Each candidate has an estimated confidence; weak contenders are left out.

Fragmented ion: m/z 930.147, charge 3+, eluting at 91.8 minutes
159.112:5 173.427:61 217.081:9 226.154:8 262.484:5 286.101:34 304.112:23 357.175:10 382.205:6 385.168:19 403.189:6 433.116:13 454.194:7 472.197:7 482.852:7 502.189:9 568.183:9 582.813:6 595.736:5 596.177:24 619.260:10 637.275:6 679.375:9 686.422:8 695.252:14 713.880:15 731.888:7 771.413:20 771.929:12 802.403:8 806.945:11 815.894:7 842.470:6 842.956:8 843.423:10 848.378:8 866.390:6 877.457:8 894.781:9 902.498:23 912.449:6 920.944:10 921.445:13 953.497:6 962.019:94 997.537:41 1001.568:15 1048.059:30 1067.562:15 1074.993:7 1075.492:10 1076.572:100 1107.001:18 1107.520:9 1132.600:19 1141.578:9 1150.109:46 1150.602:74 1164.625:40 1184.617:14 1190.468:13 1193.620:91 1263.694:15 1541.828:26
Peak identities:
217.08,b2
226.15,internal PK
286.10,b3-H2O
304.11,b3
382.21,internal PAAAA
385.17,b4-H2O
472.20,b5-H2O
619.26,b6-H2O
637.28,b6
679.38,y12^2
713.88,y13-H2O^2
771.41,y14^2
806.95,y15^2
842.47,y16^2
848.38,b9-H2O
866.39,b9
953.50,y19-NH3^2
962.02,y19^2
997.54,y20^2
1048.06,y21^2
1067.56,y22-H2O^2
1076.57,y22^2
1132.60,y10
1141.58,y23-NH3^2
1150.11,y23^2
1150.60,y23^2 13C
1184.62,y24-H2O^2
1193.62,y24^2
1541.83,y14
Proposed peptides:
1) TDSVSFGTAPAAAAPSPKPVYSVAQVNR 0.99
Intensity explained: 63%
Bonds covered: 13 of 27
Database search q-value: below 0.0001
From protein: DnaD domain protein (CLOSTASPAR_02243, C0CZ16)
Location: 177-204
Taxon: [Clostridium] asparagiforme

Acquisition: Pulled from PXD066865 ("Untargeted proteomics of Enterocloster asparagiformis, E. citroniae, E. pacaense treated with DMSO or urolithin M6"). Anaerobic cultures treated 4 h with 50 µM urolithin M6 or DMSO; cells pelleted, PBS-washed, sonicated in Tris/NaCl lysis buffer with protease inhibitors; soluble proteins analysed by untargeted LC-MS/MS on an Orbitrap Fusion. Conditions of this sample: material: cell lysate; treatment: vehicle (DMSO); time: 4 h. enzyme=trypsin. Measured on Orbitrap Fusion.